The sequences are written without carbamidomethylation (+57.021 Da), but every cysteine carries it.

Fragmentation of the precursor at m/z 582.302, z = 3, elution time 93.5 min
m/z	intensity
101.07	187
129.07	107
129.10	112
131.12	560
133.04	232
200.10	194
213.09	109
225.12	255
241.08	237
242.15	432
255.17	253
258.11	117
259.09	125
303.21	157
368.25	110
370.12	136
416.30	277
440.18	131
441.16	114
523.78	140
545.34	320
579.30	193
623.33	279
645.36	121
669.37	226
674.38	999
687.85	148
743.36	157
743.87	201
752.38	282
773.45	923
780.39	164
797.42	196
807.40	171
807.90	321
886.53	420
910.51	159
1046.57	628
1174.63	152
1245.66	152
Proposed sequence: IQEEAQCLVEELRK
Estimated confidence: almost certain
Modified residues: only the fixed ones; Intensity explained: 75%; Bond coverage: 11 of 13; From protein: Cytochrome P450 2B10 (Cyp2b10, P12791); Organism: Mus musculus; Measured neutral mass: 1743.884 Da
Ion assignments: [(101.07, "imm. Q"), (129.10, "y1-H2O"), (133.04, "imm. C(cam)"), (200.10, "AQ internal"), (225.12, "b2-NH3"), (241.08, "EE-H2O internal"), (242.15, "b2"), (258.11, "QE internal"), (259.09, "EE internal"), (303.21, "y2"), (416.30, "y3"), (523.78, "y8++"), (545.34, "y4"), (579.30, "y9-NH3++"), (623.33, "y10++"), (674.38, "y5"), (687.85, "y11++"), (743.36, "y12-H2O++"), (752.38, "y12++"), (773.45, "y6"), (807.40, "y13-H2O++"), (807.90, "y13-NH3++"), (886.53, "y7"), (1046.57, "y8"), (1174.63, "y9"), (1245.66, "y10")]

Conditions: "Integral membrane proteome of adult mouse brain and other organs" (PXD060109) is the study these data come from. The sample analysed here came from Mus musculus. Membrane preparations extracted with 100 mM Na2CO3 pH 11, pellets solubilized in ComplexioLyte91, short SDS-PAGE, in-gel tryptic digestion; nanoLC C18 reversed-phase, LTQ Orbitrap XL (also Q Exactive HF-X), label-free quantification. Experimental condition: genotype: wild type; material: intestine; extract: integral membrane fraction (carbonate-extracted); time: adult. The protease used was trypsin.